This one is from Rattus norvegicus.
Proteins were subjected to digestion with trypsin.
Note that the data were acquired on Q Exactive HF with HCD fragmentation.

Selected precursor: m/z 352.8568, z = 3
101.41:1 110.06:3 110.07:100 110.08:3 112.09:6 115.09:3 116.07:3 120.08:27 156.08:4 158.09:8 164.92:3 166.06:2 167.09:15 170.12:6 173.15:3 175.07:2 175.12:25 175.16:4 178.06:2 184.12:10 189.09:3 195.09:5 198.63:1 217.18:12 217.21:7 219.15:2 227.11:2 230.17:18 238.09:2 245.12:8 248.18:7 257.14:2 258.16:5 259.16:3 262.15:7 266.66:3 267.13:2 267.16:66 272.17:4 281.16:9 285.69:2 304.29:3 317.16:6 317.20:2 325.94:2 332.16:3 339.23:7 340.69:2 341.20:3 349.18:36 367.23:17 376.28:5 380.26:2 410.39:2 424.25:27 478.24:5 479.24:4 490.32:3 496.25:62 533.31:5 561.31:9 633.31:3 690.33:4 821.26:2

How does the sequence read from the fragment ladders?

In neutral form, the 3+ precursor at m/z 352.8568 has a mass of 1055.549 Da.

y series (read from the C-terminus; start 19.018, water plus a proton):
y1 175.12: +156.10 = R
y2 262.15: +87.03 = S
y3 349.18: +87.03 = S
y4 496.25: +147.07 = F
y5 633.31: +137.06 = H
y6 690.33: +57.02 = G
From: last y ion; to: whole peptide (MH+); difference: 366.23 = H with the terminal +229.16

b ladder (N-terminus first), start = proton (1.007):
b1 367.23: +366.22 = H with the terminal +229.16
b2 424.25: +57.02 = G
b3 561.31: +137.06 = H

Peptide: (+229.16)-HGHFSSR | calculated mass: 1055.546 Da.

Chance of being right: 99%
Explained peaks:
110.07	imm. H
112.09	imm. R-NH3
120.08	imm. F
158.09	y1-NH3
167.09	internal GH-CO
175.07	internal SS
175.12	y1
184.12	b1++
195.09	internal GH
230.17	whole tag
245.12	y2-NH3
262.15	y2
281.16	b3++
317.16	y5++
332.16	y3-NH3
339.23	a1
349.18	y3
367.23	b1
424.25	b2
478.24	y4-H2O
496.25	y4
533.31	a3
561.31	b3
633.31	y5
690.33	y6